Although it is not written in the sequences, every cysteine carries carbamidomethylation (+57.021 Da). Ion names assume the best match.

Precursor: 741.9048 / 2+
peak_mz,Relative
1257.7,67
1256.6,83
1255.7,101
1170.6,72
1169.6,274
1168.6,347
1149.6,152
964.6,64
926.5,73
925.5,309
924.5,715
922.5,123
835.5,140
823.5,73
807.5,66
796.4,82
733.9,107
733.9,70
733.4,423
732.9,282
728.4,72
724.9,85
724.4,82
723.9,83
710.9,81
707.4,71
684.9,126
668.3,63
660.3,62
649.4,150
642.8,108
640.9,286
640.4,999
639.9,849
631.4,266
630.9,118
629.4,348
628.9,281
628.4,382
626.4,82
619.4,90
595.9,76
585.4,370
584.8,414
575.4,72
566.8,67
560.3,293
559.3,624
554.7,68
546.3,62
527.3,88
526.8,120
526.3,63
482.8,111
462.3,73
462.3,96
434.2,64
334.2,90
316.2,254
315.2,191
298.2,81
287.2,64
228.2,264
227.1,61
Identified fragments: y2 +EW at 334.2, y3 +K at 462.3, y4 +P at 559.3, y5 +T at 660.3, y10 at 1168.6, y10^2 at 584.8, y11 +S at 1255.7, y11^2 at 628.4, y12^2 +L at 684.9, b2 +NL at 228.2, b3 +S at 315.2, b7 at 724.4, b8 +V at 823.5, b9 +T at 924.5, b11 +PK at 1149.6, b11^2 at 575.4, b12^2 +E at 639.9, y2-18 at 316.2, y9-18^2 at 527.3, y11-18^2 at 619.4, b3-17 at 298.2, b7-17 at 707.4, a3 at 287.2, precursor-18^2 at 732.9, y4 13C at 560.3, b9 13C at 925.5, y10 13C at 1169.6, y11 13C at 1256.6
Sequence: NLSPVGRVTPKEW
Probability: 99%
PTMs: none | Formula: C67H107N19O19 | Calculated monoisotopic mass: 1481.7991 Da | Mass error: -2.7 ppm | Backbone bonds with an ion: 9 of 12 | Observed mass: 1481.795 Da

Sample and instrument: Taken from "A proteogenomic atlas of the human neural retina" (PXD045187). Species of origin: Homo sapiens. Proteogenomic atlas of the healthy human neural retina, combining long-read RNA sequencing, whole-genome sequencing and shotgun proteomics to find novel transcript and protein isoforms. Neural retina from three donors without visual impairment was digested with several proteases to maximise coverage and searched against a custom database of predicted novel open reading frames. Sample conditions: material: neural retina; clinical group: healthy (no visual impairment). Protease used: chymotrypsin. Data were collected on timsTOF Pro 2. Fragment m/z values are accurate only to about 0.5.